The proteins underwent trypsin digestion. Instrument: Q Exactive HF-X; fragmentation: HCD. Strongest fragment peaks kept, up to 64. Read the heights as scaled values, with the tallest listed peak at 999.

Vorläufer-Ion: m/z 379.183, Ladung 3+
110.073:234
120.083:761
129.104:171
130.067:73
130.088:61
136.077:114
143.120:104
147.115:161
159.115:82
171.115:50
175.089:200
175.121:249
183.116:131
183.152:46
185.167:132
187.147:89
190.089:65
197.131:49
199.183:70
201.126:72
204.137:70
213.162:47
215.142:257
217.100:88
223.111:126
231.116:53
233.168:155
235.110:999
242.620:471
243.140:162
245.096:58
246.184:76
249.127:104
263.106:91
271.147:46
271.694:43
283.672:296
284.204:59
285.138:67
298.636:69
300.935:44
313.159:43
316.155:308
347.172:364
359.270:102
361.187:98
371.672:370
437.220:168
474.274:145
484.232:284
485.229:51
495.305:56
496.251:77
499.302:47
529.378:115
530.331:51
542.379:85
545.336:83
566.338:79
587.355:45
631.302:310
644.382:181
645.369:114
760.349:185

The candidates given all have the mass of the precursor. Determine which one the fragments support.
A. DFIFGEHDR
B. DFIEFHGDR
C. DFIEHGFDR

B, sequence DFIEFHGDR. Matched b and y ions per candidate: 4 for A, 9 for B and 6 for C.

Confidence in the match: confident
Interpreted peaks:
imm. H	110.073
imm. F	120.083
y1	175.121
a2	235.110
y4++	242.620
b2-H2O	245.096
b2	263.106
FH internal	285.138
y5++	316.155
y3	347.172
y6-H2O++	371.672
y7++	437.220
y4	484.232
y5	631.302
y6	760.349